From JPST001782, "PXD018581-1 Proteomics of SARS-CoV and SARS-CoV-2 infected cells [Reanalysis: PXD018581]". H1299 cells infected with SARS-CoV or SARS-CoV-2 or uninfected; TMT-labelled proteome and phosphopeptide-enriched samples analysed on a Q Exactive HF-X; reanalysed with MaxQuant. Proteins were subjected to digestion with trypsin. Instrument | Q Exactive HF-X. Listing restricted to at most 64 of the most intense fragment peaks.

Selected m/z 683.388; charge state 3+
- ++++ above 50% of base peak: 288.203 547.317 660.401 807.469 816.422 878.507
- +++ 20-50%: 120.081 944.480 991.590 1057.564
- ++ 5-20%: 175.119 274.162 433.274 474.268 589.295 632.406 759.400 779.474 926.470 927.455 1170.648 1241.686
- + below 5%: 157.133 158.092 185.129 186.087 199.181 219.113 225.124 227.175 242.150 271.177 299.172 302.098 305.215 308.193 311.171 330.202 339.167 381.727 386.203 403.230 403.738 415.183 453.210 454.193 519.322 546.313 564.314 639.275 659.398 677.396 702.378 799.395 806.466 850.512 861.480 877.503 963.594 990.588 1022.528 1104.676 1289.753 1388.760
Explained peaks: 120.081 = F immonium | 157.133 = int AI-CO | 158.092 = y1-NH3 | 175.119 = y1 | 185.129 = int AI | 186.087 = int QG | 199.181 = int II-CO | 219.113 = int FA | 227.175 = int II | 242.150 = int IQ | 271.177 = y2-NH3 | 288.203 = y2 | 299.172 = int IQG | 302.098 = int DAD | 305.215 = whole tag | 386.203 = y3-NH3 | 403.230 = y3 | 415.183 = int LDAD | 433.274 = b1 | 474.268 = y4 | 519.322 = a2 | 547.317 = b2 | 589.295 = y5 | 632.406 = a3 | 660.401 = b3 | 702.378 = y6 | 759.400 = y7 | 779.474 = a4 | 799.395 = y8-NH3 | 807.469 = b4 | 816.422 = y8 | 850.512 = a5 | 861.480 = b5-NH3 | 878.507 = b5 | 926.470 = y9-H2O | 927.455 = y9-NH3 | 944.480 = y9 | 963.594 = a6 | 991.590 = b6 | 1057.564 = y10 | 1104.676 = b7 | 1170.648 = y11 | 1241.686 = y12 | 1289.753 = b9 | 1388.760 = y13
Shortlist:
* (+304.21)-QNLFAIIQGGLDADLR, very high
Modifications: a TMTpro tag on the N-terminus
Molecular formula: C85[13C]7H151N23[15N]2O27
Explained intensity: 94%
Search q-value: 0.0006
Neutral mass: 2047.142 Da
Order not fixed by the main ion series: none